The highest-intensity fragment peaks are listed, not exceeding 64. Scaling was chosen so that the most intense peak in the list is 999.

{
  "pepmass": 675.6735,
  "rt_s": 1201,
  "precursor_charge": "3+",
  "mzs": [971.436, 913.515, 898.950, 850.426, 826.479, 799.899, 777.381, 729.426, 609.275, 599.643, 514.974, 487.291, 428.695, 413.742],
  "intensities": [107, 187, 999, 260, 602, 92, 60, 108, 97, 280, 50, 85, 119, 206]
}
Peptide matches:
- DLPTGTHDQFSPELSRPK (confidence 0.90)
Formula: C88H137N25O30; Precursor mass error: +1.2 ppm; Backbone bonds with an ion: 6 of 17; Order taken from the database: D1-L2, G5-F10, E13-K18
Marked peaks: 413.742 = y7 2+, 729.426 = y6, 799.899 = y14 2+, 826.479 = y7, 850.426 = y15 2+, 898.950 = y16 2+, 913.515 = y8

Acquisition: The origin of the sample is Arabidopsis thaliana. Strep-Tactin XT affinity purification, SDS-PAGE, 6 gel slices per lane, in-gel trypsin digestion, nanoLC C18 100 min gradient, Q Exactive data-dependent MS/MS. enzyme=trypsin. MS used: Q Exactive.